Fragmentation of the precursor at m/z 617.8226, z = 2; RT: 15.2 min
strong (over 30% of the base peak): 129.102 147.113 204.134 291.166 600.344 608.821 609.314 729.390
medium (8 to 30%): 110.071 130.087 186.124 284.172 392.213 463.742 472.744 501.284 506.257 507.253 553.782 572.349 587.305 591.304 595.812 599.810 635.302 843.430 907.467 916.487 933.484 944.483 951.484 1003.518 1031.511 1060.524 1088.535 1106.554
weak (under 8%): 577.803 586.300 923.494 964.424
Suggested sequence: RSLGSVENTSGK (confidence 0.99)
Elemental formula: C49H87N17O20 | Calculated mass: 1233.6313 Da | Intensity explained: 79% | Neutral mass: 1233.631 Da | Residues the ladder does not order: R1-V6
Fragment ions: y1 at 147.113, y2 at 204.134, y3 at 291.166, y4 at 392.213, y5 at 506.257, y6 at 635.302, b6 at 600.344, b7 at 729.390, b8 at 843.430, b9 at 944.483, b9 2+ at 472.744, b10 at 1031.511, b11 at 1088.535, y1-H2O at 129.102, y1-NH3 at 130.087, y2-H2O at 186.124, y11-H2O at 1060.524, b9-H2O 2+ at 463.742, b10-H2O 2+ at 507.253, a6 at 572.349, a9 at 916.487, a10 at 1003.518, precursor-H2O 2+ at 608.821, precursor-NH3 2+ at 609.314

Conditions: Experimental condition: run type: standard. Fragmentation was done with HCD. No biological sample was used; the peptides were synthesised.